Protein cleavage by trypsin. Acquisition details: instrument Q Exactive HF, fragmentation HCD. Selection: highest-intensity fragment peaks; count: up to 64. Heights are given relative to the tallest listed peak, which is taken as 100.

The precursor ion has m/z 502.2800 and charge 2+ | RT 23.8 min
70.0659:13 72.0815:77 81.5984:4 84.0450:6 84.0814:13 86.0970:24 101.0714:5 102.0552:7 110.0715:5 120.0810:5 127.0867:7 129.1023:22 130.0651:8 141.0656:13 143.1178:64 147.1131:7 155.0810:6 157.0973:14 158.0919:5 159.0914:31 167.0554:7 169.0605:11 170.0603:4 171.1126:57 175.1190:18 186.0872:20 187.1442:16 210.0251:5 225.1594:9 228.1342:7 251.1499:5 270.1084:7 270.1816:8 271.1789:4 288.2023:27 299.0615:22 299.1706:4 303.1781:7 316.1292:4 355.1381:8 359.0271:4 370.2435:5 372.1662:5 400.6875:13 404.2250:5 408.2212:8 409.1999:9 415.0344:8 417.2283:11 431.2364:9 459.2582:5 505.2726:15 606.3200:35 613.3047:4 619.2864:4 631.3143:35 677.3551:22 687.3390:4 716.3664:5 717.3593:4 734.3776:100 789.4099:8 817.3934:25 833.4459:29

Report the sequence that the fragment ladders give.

A precursor at m/z 502.2800 with charge 2+ means a neutral mass of 1002.545 Da.

y series, reading in from the C-terminus, initial value water plus a proton (19.018):
y1 175.1190: +156.1012 = R
y2 303.1781: +128.0591 = Q
y3 404.2250: +101.0469 = T
y4 505.2726: +101.0476 = T
y5 606.3200: +101.0474 = T
y6 677.3551: +71.0351 = A
y7 734.3776: +57.0225 = G
y8 833.4459: +99.0683 = V
Last y ion to whole peptide (MH+): 170.11 = a gap (could be A + V, or G + L/I, in either order)

We read the b series from the N-terminus, starting from a proton (1.007):
b2 171.1126: +170.1053 = a gap (could be A + V, or G + L/I, in either order)
b3 270.1816: +99.0690 = V

Partial sequence: [170.1053]VGATTTQR.

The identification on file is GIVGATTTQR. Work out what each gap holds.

Gap 170.1053 -> GI (170.106)
Its calculated mass is 1002.546 Da, and the precursor gives 1002.545.

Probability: 99%
Annotation: 72.0815 imm(V), 84.0450 imm(Q-NH3), 86.0970 imm(L/I), 101.0714 imm(Q), 129.1023 int. VG-CO, 143.1178 a2, 157.0973 int. VG, 158.0919 y1-NH3, 171.1126 b2, 175.1190 y1, 228.1342 int. VGA, 270.1816 b3, 303.1781 y2, 404.2250 y3, 408.2212 y8-H2O^2, 417.2283 y8^2, 505.2726 y4, 606.3200 y5, 677.3551 y6, 716.3664 y7-H2O, 717.3593 y7-NH3, 734.3776 y7, 833.4459 y8